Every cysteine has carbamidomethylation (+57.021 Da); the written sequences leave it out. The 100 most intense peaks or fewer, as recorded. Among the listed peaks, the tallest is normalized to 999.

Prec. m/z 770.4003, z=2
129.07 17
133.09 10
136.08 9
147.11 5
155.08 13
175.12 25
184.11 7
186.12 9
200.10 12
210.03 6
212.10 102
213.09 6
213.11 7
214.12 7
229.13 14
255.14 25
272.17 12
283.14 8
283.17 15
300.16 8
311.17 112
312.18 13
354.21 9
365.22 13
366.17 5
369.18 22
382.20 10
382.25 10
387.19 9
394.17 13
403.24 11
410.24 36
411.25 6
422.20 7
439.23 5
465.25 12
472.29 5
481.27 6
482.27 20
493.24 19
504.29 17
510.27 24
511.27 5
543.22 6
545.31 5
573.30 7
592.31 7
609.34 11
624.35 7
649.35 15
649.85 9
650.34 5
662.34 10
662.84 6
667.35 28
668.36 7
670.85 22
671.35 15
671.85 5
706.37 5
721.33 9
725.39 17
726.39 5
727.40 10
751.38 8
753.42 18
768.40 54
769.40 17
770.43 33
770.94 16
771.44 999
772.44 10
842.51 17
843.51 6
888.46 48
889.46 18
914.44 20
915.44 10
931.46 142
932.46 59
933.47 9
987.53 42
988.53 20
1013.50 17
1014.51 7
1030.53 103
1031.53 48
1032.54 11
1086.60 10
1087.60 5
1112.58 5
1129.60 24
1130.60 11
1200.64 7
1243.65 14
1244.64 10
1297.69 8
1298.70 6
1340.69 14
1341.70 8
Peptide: GAAPNVVYTYTGK(+43.01)R
Reliability: 0.90
Chemical formula: C68H106N20O21 | Theoretical neutral mass: 1538.7841 Da | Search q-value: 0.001 | Protein: Cleavage and polyadenylation specificity factor subunit 6 (CPSF6, Q16630) | Location: 67-80 | Organism: Homo sapiens | Neutral mass: 1538.786 Da | Stretches of unproven order: G1-A2, G12-K13
Identified fragments:
b2	129.07
imm. Y	136.08
y1	175.12
int(PN-CO)	184.11
int(NV-CO)	186.12
b3	200.10
int(PN)	212.10
int(PN) 13C	213.11
int(NV)	214.12
int(GK(+43.01))	229.13
int(APN)	283.14
int(PNV)	311.17
int(PNV) 13C	312.18
b5-NH3	394.17
y3	403.24
int(PNVV)	410.24
a6	482.27
b6-NH3	493.24
y4	504.29
b6	510.27
b6 13C	511.27
int(PNVVY)	573.30
b7-NH3	592.31
b7	609.34
y5-H2O	649.35
y11-NH3^2	662.34
y11-NH3^2 13C	662.84
y5	667.35
y5 13C	668.36
y11^2	670.85
y11^2 13C	671.35
y11^2 13C2	671.85
y12^2	706.37
y6-NH3	751.38
y6	768.40
y6 13C	769.40
y7-NH3	914.44
y7-NH3 13C	915.44
y7	931.46
y7 13C	932.46
y7 13C2	933.47
y8-NH3	1013.50
y8-NH3 13C	1014.51
y8	1030.53
y8 13C	1031.53
y8 13C2	1032.54
y9-NH3	1112.58
y9	1129.60
y9 13C	1130.60
y10	1243.65
y10 13C	1244.64
y11	1340.69
y11 13C	1341.70

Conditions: This sample is of Homo sapiens origin. Protease used: trypsin. MS instrument: Q Exactive HF | fragmentation: HCD.